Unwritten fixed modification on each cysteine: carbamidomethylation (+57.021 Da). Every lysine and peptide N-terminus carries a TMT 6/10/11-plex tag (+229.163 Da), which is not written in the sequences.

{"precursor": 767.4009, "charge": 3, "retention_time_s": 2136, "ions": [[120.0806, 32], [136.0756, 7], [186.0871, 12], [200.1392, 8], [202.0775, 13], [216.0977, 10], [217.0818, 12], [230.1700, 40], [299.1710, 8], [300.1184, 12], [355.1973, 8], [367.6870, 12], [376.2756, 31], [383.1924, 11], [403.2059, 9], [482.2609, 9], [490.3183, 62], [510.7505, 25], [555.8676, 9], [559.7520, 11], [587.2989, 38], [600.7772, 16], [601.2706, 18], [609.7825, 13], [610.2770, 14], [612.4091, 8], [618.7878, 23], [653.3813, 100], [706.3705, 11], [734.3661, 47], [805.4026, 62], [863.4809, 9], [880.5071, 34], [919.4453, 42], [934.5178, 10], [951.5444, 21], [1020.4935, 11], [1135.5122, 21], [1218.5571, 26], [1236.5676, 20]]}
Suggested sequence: DQNFANTDTLANLYNK (prob. 99%)
PTMs: only the fixed ones | Formula: C95[13C]8H160N24[15N]2O33 | Theoretical neutral mass: 2299.1850 Da | Error: -1.8 ppm | Bond coverage: 12 of 15 | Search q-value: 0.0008 | Source protein: DUF255 domain-containing protein (EU348_03420, A0A411DIR9) | Position in protein: 336-351 | Observed mass: 2299.181 Da | Order not fixed by the main ion series: D1-N3, N12-L13
Peak labels: y1 at 376.2756, y2 at 490.3183, y3 at 653.3813, y5 at 880.5071, y6 at 951.5444, b3 at 587.2989, b4 at 734.3661, b5 at 805.4026, b6 at 919.4453, b7 at 1020.4935, b8 at 1135.5122, b9 at 1236.5676, y5-NH3 at 863.4809, y6-NH3 at 934.5178, b9-H2O at 1218.5571, a4 at 706.3705, int(AN) at 186.0871, int(NT) at 216.0977, int(TD) at 217.0818, int(LAN) at 299.1710, imm(F) at 120.0806, imm(Y) at 136.0756, intact tag at 230.1700

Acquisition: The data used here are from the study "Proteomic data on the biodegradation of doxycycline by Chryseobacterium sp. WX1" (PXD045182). The sample was obtained from Chryseobacterium sp. P567. Proteins were proteolysed with trypsin. Tandem mass spectra were obtained on Orbitrap Exploris 480 by means of HCD fragmentation.